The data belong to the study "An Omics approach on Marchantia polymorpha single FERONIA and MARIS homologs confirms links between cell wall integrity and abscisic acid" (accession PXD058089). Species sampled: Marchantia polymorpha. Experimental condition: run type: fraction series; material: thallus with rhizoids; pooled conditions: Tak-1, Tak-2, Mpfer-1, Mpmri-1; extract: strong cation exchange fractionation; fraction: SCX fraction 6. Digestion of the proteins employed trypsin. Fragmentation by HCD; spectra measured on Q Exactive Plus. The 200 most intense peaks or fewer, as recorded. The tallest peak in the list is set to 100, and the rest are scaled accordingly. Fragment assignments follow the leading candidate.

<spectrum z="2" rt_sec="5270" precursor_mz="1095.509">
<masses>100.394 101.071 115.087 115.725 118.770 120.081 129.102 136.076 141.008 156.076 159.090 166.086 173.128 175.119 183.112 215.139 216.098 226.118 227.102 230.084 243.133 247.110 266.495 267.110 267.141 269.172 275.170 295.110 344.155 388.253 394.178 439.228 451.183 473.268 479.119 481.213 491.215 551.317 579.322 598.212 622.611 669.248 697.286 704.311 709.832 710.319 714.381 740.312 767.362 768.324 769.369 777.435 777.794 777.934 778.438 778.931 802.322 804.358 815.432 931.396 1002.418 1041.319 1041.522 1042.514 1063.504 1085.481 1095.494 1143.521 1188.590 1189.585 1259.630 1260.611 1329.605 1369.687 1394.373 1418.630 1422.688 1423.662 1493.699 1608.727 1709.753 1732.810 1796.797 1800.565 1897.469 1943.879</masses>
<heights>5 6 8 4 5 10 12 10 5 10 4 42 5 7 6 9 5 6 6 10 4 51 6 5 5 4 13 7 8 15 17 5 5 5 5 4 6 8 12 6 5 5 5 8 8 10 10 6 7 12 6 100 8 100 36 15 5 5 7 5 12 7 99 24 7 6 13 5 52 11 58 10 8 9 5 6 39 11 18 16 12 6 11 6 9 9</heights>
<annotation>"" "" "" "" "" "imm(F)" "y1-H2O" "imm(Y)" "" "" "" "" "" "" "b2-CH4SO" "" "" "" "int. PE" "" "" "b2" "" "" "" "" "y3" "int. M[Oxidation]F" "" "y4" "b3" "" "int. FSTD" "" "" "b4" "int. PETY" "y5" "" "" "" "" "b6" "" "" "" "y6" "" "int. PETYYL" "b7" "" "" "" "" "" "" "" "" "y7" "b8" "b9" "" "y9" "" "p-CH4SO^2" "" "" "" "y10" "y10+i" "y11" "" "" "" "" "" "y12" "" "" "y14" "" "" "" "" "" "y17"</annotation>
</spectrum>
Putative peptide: VM[Oxidation]FSTDAYAFPETYYLGAK - very strong, 99%
Share of listed intensity explained: 43%
Bond coverage: 14 of 18
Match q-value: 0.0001
Stretches of unproven order: V1-M2, P11-E12, G17-K19